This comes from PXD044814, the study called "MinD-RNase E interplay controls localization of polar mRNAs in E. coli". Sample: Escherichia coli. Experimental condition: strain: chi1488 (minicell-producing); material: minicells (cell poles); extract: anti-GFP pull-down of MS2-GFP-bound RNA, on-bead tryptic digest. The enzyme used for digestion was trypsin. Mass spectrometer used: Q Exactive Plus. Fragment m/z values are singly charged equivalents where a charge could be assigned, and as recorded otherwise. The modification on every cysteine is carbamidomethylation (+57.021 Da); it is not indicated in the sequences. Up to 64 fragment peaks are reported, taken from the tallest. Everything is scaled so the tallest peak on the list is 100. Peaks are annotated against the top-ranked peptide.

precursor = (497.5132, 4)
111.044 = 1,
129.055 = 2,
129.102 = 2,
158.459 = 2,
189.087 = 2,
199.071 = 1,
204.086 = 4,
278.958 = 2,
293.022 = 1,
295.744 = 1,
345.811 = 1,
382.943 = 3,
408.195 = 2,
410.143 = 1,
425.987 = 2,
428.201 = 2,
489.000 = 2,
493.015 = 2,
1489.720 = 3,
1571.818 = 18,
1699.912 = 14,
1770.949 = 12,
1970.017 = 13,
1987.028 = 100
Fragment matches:
m/z 1571.818: y14
m/z 1699.912: y15 +K
m/z 1770.949: y16 +A
m/z 199.071: b2-H2O
m/z 189.087: a2
m/z 493.015: prec-H2O^4
m/z 1987.028: prec
First choice: DTAKTQTAERPSTTRPAR, 0.60
Precursor neutral mass: 1986.024 Da